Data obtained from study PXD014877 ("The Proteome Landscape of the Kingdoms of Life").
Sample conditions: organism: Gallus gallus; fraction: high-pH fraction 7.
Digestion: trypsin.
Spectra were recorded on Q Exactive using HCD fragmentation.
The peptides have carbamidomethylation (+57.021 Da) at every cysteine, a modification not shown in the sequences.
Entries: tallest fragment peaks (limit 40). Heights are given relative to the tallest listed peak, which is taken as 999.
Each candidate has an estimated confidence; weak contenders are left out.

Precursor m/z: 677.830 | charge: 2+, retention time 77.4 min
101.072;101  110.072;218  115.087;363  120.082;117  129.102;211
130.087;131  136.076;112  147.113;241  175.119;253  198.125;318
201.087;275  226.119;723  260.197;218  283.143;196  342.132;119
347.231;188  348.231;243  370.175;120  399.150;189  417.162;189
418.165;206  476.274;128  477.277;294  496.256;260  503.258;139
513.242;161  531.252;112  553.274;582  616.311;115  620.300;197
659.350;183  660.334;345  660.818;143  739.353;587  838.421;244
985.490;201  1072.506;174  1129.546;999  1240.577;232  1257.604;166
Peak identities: 147.11 y1 +K, 496.26 y4 +PHD, 553.27 y5 +G, 739.35 y6 +W, 838.42 y7 +V, 985.49 y8 +F, 1129.55 y10 +GS, 1257.60 y11 +Q, 226.12 b2 +PQ, 283.14 b3 +G, 370.18 b4 +S, 616.31 b6 +FV, 129.10 y1-H2O, 130.09 y1-NH3, 1240.58 y11-NH3, 620.30 y11-H2O++, 198.13 a2, 101.07 imm Q, 110.07 imm H, 120.08 imm F
Candidates:
1) PQGSFVWGPHDK, probability 0.99
Molecular formula: C63H87N17O17 | Order taken from the database: P9-D11